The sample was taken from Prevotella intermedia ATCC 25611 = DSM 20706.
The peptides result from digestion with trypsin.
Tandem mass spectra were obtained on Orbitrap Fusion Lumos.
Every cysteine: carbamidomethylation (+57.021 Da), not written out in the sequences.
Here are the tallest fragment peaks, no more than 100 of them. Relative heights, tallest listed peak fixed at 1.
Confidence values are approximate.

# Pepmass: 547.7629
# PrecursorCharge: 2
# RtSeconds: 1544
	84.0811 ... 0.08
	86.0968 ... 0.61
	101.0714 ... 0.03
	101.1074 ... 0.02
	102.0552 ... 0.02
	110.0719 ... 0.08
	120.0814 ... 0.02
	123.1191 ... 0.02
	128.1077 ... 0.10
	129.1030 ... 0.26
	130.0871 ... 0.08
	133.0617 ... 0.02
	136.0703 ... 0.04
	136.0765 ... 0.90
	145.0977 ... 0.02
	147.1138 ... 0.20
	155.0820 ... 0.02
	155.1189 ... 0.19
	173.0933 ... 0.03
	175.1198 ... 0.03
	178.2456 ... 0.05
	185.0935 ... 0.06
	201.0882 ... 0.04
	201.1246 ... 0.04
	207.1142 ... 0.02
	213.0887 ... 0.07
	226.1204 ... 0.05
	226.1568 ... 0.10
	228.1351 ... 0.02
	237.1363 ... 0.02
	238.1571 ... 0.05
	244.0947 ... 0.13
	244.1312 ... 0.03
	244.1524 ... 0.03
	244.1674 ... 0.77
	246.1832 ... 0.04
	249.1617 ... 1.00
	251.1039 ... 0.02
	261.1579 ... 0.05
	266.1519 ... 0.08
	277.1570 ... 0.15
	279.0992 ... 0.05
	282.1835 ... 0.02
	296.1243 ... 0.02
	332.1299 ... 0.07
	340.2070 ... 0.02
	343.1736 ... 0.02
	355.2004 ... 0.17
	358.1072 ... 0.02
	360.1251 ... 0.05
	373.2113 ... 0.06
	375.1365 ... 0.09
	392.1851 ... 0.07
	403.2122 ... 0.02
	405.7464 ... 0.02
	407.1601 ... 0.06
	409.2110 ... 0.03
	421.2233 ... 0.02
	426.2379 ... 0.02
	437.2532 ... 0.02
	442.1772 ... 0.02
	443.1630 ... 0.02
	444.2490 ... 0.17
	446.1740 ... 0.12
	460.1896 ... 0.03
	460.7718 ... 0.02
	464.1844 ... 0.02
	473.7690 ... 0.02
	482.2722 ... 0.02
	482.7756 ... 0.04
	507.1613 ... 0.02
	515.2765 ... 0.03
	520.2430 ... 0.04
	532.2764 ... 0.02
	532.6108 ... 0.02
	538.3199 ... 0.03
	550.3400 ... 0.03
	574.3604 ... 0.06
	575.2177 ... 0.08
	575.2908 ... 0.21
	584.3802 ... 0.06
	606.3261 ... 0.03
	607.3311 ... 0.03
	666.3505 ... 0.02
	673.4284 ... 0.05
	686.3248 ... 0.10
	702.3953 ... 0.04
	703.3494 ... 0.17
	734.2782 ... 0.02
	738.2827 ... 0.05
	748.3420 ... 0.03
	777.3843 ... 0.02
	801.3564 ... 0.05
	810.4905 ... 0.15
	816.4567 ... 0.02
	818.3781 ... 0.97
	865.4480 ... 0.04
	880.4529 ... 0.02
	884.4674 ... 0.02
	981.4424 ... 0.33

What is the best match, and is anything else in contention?
LYDQMAEPK (prob. 99%)

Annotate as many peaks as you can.
- y1, 147.1138
- y2, 244.1674
- y3, 373.2113
- y4, 444.2490
- y5, 575.2908
- y6, 703.3494
- y7, 818.3781
- y8, 981.4424
- b2, 277.1570
- b3, 392.1851
- b4, 520.2430
- y1-H2O, 129.1030
- y1-NH3, 130.0871
- y2-H2O, 226.1568
- y3-H2O, 355.2004
- y4-H2O, 426.2379
- y6-NH3, 686.3248
- y6-H2O(2+), 343.1736
- y7-NH3, 801.3564
- a2, 249.1617
- int(AE-CO), 173.0933
- int(AE), 201.0882
- int(DQ), 244.0947
- int(YD-CO), 251.1039
- int(YD), 279.0992
- int(MAE), 332.1299
- int(DQM), 375.1365
- int(YDQ), 407.1601
- int(DQMA), 446.1740
- int(QMAE), 460.1896
- imm. K-NH3, 84.0811
- imm. L/I, 86.0968
- imm. Q, 101.0714
- imm. K, 101.1074
- imm. E, 102.0552
- imm. Y, 136.0765